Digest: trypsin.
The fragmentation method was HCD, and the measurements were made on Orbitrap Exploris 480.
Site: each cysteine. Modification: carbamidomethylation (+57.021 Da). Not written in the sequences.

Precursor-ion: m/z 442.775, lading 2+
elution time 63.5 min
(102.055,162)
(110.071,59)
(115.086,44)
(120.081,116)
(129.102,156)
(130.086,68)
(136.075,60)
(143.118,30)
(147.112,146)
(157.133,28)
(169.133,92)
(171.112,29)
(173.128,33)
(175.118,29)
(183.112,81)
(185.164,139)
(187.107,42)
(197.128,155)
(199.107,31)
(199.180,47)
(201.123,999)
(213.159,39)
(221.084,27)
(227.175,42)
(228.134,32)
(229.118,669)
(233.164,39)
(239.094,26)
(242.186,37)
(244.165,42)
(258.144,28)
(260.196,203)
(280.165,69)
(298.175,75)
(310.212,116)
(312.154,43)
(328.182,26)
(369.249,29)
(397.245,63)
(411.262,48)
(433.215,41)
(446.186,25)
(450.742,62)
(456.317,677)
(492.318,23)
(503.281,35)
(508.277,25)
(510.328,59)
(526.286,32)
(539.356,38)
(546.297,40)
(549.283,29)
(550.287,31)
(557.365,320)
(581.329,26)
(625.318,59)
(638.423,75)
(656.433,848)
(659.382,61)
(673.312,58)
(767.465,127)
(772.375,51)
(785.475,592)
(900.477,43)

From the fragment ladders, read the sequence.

In neutral form, the 2+ precursor at m/z 442.775 has a mass of 883.535 Da.

With water plus a proton (19.018) as the starting point, the y ladder from the C-terminus reads:
y1 147.112: +128.094 = K
y2 260.196: +113.084 = L/I
y4 456.317: +196.121 = a gap consistent with P + V
y5 557.365: +101.048 = T
y6 656.433: +99.068 = V
y7 785.475: +129.042 = E
Between the last y ion and the whole peptide (MH+): 99.07 = V

b ladder, read from the N-terminal end, beginning with a proton (1.007):
b2 229.118: +228.111 = a gap consistent with D + L/I, or E + V, or M + P
b3 328.182: +99.064 = V
b5 526.286: +198.104 = a gap consistent with P + T
MH+ less water exceeds the last b ion by 340.25, corresponding to a gap of unknown composition

b 526.286 plus y 456.317 differs from the neutral mass plus two protons by 97.05 = P
b 526.286 plus y 260.196 differs from the neutral mass plus two protons by 99.07 = V

The match is the peptide VEVTPVLK. Its calculated mass is 883.538 Da. The ladders do not distinguish L from I.

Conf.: 99%
Marked peaks: imm E 102.055 | y1-H2O 129.102 | y1-NH3 130.086 | y1 147.112 | int PV-CO 169.133 | int TP-CO 171.112 | int VL-CO 185.164 | int PV 197.128 | int TP 199.107 | a2 201.123 | int VL 213.159 | b2 229.118 | y2-H2O 242.186 | y2 260.196 | int VTP-H2O 280.165 | int VTP 298.175 | int PVL 310.212 | b3 328.182 | int VTPV 397.245 | int TPVL 411.262 | y4 456.317 | b5-H2O 508.277 | b5 526.286 | y5-H2O 539.356 | y5 557.365 | y6-H2O 638.423 | y6 656.433 | y7-H2O 767.465 | y7 785.475